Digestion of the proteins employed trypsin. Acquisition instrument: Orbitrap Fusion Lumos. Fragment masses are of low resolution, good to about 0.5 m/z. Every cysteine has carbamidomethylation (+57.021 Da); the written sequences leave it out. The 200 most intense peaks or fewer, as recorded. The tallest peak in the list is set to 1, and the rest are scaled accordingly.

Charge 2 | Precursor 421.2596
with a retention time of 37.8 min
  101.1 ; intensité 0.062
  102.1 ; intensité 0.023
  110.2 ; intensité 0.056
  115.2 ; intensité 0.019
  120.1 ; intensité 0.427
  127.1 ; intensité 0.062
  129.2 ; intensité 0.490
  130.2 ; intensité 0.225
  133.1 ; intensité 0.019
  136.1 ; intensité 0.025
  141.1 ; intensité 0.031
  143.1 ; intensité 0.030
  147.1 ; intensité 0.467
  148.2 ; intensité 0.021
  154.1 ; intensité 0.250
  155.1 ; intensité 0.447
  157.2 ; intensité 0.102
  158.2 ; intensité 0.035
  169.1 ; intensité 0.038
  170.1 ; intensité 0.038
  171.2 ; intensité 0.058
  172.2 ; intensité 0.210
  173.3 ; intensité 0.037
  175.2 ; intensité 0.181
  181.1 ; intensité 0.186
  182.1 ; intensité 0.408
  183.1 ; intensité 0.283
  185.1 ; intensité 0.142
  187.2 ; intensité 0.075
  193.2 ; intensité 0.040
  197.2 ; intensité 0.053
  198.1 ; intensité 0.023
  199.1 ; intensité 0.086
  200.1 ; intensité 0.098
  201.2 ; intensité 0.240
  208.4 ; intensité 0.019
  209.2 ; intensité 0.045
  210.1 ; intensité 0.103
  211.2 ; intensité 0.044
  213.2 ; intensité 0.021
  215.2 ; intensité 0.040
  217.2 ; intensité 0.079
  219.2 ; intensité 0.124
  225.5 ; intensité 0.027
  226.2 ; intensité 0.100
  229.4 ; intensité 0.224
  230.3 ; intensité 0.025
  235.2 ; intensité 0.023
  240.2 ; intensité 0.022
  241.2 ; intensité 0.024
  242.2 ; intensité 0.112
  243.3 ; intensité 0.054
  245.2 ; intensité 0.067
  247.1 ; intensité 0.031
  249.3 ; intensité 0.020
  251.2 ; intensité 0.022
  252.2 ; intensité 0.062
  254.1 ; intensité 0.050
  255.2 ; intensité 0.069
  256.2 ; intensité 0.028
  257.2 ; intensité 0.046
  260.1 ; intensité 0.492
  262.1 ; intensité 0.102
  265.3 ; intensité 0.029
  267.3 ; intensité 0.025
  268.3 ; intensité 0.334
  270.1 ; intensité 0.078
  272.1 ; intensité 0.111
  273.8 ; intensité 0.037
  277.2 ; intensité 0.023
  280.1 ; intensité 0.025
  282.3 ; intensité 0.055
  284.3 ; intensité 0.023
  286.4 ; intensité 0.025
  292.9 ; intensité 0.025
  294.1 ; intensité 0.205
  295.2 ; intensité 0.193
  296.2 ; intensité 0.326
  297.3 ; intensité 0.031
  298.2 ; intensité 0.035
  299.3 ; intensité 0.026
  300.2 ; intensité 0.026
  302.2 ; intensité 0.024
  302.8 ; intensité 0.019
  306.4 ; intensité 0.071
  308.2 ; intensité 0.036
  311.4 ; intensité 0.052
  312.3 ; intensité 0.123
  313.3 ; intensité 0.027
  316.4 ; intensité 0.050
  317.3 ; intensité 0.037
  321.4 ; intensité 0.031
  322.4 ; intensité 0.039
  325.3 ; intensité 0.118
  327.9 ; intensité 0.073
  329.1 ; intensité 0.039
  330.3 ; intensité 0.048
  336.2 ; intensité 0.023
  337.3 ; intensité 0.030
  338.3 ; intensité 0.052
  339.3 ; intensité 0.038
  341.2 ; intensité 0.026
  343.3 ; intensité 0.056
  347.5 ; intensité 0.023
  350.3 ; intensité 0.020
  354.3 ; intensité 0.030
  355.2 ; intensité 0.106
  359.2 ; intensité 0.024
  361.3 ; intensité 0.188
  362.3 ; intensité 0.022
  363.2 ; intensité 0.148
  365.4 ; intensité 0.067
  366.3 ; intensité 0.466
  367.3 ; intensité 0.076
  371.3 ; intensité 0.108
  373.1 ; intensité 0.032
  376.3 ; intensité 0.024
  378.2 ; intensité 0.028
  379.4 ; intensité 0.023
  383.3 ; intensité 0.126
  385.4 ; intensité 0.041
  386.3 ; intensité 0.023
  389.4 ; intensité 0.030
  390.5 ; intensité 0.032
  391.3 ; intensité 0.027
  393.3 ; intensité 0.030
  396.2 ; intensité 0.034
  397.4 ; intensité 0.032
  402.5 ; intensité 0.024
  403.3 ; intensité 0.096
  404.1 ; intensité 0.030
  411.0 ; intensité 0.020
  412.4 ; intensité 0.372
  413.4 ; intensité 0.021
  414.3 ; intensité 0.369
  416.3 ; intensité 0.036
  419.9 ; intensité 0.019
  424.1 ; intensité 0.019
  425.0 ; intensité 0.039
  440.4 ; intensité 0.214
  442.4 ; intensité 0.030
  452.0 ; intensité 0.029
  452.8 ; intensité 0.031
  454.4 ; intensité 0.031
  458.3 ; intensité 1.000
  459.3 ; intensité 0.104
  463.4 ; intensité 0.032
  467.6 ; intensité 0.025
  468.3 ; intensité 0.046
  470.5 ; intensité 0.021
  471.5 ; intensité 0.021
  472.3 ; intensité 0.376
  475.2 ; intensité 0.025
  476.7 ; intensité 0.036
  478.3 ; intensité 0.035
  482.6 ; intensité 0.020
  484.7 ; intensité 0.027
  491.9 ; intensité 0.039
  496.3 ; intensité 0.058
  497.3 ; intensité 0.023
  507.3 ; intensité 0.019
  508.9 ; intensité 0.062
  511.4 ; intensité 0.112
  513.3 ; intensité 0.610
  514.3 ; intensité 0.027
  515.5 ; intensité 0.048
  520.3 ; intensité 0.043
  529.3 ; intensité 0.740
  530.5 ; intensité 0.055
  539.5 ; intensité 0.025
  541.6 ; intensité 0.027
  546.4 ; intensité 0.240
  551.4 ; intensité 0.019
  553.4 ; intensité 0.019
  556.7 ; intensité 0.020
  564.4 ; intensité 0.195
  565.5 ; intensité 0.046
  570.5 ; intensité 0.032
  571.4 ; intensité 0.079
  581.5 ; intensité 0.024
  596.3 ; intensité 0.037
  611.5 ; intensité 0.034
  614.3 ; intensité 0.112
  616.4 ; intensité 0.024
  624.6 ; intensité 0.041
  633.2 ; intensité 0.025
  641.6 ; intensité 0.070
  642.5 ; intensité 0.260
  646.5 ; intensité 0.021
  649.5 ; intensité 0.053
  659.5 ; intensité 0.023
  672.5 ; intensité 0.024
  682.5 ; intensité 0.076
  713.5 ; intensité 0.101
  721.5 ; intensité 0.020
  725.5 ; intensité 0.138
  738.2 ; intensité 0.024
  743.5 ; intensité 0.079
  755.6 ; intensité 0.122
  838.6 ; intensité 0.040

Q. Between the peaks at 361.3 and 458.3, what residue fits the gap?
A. The distance between the peaks is 97.0, which fits the residue mass of proline (P), 97.1.

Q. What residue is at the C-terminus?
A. Residue: lysine (K).

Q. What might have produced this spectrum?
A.
  QAIAPTLK [99%]

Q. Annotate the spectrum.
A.
- 101.1: a1+
- 129.2: y1-H2O+
- 147.1: y1+
- 182.1: b2-H2O+
- 200.1: b2+
- 242.2: y2-H2O+
- 260.1: y2+
- 296.2: b3-NH3+
- 361.3: y3+
- 362.3: y3+ isotope
- 412.4: parent-H2O++
- 458.3: y4+
- 459.3: y4+ isotope
- 529.3: y5+
- 530.5: y5+ isotope
- 564.4: b6-H2O+
- 565.5: b6-H2O+ isotope
- 642.5: y6+
- 713.5: y7+